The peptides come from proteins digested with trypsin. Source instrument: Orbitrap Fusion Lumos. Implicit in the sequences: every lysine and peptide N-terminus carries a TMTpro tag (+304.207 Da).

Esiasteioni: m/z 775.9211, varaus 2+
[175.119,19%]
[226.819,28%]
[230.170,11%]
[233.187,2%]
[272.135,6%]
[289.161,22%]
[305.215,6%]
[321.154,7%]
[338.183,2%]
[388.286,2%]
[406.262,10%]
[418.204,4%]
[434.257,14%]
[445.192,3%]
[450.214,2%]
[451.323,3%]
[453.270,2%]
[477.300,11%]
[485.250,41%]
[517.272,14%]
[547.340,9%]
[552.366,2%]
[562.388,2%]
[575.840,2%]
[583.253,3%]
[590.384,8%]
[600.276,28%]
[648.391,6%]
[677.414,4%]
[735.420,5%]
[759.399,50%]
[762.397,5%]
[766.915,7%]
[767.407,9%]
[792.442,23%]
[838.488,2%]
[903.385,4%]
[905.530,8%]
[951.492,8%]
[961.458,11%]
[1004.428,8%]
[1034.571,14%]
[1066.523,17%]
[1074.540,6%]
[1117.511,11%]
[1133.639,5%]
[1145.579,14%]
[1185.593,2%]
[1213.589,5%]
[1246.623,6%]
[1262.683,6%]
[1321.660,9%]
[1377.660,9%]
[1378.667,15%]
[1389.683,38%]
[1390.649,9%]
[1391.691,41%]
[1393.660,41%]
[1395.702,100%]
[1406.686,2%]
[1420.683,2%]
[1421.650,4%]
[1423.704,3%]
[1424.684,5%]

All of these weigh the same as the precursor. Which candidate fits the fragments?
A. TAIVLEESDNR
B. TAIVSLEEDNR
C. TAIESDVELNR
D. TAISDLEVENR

TAISDLEVENR, labeled D.

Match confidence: 0.99
Annotation: 759.399 y6+, 792.442 b5+, 289.161 y2+, 175.119 y1+, 517.272 y4+, 1034.571 b7+, 1145.579 y10+, 477.300 b2+, 961.458 y8+, 406.262 b1+, 767.407 precursor-NH3++, 590.384 b3+, 905.530 b6+, 766.915 precursor-H2O++, 305.215 tag ion, 272.135 y2-NH3+, 1074.540 y9+, 1262.683 b9+, 1133.639 b8+, 418.204 y3+, 677.414 b4+, 445.192 internal SDLE, 562.388 a3+
Likely co-fragmented peptide: EITSTDDFYR, charge 2, m/z 775.89; its peaks: 338.183 y2+, 485.250 y3+, 547.340 b2+, 600.276 y4+, 648.391 b3+, 735.420 b4+, 903.385 y7+, 951.492 b6+, 1004.428 y8+, 1066.523 b7+, 1117.511 y9+, 1213.589 b8+